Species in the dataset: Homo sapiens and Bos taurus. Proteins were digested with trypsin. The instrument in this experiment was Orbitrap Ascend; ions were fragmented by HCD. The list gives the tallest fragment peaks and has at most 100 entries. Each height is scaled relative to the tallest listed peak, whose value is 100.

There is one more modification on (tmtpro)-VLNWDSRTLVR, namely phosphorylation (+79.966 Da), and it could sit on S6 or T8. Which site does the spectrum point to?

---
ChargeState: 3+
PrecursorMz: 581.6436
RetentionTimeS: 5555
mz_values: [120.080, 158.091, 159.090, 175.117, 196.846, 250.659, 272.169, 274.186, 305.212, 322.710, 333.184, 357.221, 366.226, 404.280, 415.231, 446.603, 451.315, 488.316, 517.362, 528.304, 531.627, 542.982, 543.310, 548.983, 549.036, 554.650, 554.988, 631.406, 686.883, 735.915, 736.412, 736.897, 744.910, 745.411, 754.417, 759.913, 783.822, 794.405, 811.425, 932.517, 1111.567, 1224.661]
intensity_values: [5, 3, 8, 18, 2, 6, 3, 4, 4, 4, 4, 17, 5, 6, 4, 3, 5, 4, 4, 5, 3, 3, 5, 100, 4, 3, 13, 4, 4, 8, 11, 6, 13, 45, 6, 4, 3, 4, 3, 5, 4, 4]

Fits S6, not T8: y5(2+) at 322.710 and y4 at 488.316. The modified residue is S6: (tmtpro)-VLNWDS(ph)RTLVR.

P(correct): 0.98
Identified fragments: [(158.091, "y1-NH3"), (159.090, "immonium W"), (175.117, "y1"), (274.186, "y2"), (305.212, "whole tag"), (322.710, "y5(2+)"), (357.221, "y6-H3PO4(2+)"), (404.280, "b1"), (488.316, "y4"), (517.362, "b2"), (548.983, "parent-H3PO4(3+)"), (631.406, "b3"), (735.915, "b10-H3PO4(2+)"), (736.412, "b10-H3PO4(2+) 13C"), (811.425, "y6"), (932.517, "b5")]